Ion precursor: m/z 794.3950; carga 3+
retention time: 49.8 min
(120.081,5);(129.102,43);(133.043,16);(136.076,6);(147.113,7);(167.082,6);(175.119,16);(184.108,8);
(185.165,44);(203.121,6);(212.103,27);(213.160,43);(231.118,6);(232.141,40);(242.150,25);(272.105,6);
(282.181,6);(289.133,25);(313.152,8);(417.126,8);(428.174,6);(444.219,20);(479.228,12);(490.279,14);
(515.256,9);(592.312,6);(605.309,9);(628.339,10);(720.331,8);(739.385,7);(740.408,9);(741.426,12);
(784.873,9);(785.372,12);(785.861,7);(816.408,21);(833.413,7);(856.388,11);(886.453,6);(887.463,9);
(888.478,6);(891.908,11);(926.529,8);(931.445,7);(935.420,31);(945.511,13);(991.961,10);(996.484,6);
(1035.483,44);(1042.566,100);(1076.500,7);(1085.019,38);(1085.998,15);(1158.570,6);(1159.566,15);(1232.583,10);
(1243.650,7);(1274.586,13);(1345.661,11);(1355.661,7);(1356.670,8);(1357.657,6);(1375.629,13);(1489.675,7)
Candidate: VLVSLSAGGRDESNYLDDALMR
ID confidence: very high, 99%
Chemical formula: C100H165N29O36S | Calculated monoisotopic mass: 2380.1693 Da | Share of listed intensity explained: 35% | From protein: Annexin A4 (ANXA4, P13214) | Protein positions: 151-172
Matched peaks: imm Y = 136.076, y1 = 175.119, a2 = 185.165, b2 = 213.160, y2-NH3 = 289.133, y4 = 490.279, y5 = 605.309, y6 = 720.331, y7 = 833.413, y15++ = 856.388, y16++ = 891.908, y17++ = 935.420, y18++ = 991.961, y8 = 996.484, y19++ = 1035.483, y20-NH3++ = 1076.500, y20++ = 1085.019

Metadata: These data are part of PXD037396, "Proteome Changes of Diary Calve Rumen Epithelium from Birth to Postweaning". Source organism: Bos taurus. Sample conditions: strain: Holstein; material: rumen epithelium. The protease used was trypsin. The measurements used Q Exactive HF as the mass spectrometer and HCD for fragmentation.